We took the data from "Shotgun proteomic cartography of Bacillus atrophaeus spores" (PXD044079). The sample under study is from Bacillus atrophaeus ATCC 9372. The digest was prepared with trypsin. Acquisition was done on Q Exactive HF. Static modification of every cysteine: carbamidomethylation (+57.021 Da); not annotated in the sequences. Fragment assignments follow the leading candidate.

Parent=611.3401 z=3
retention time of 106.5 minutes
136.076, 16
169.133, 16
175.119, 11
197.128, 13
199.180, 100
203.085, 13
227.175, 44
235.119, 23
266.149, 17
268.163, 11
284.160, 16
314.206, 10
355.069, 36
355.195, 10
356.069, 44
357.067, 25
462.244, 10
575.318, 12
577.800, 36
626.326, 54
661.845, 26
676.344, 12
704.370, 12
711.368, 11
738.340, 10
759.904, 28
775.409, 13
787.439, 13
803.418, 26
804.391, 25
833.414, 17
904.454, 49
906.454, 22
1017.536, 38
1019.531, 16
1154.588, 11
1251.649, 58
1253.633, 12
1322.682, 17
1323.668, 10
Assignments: 175.119 y1 +R, 462.244 y3 +WT, 704.370 y5 +EL, 833.414 y6 +E, 904.454 y7 +A, 1017.536 y8 +L, 1154.588 y9 +H, 577.800 y9++, 1251.649 y10 +P, 626.326 y10++, 1322.682 y11 +A, 661.845 y11++, 759.904 y13++ +PV, 803.418 y14++ +S, 227.175 b2 +LL, 314.206 b3 +S, 199.180 a2, 169.133 internal PV-CO, 197.128 internal PV, 235.119 internal PH, 266.149 internal SPV-H2O, 268.163 internal PVA, 284.160 internal SPV, 355.195 internal SPVA
Assignment: LLSPVAPHLAEELWTR
Est. probability: 99%
Mods: none | Chemical formula: C85H134N22O23 | Theoretical neutral mass: 1830.9992 Da | Error: -0.4 ppm | Bonds covered: 11 of 15 | Source protein: Leucine--tRNA ligase (leuS, A0ABM5M0D6) | Position in protein: 704-719 | Protein's organism: Bacillus atrophaeus | Measured neutral mass: 1830.998 Da | Residues whose order the peaks leave open: P4-V5, E12-L13, W14-T15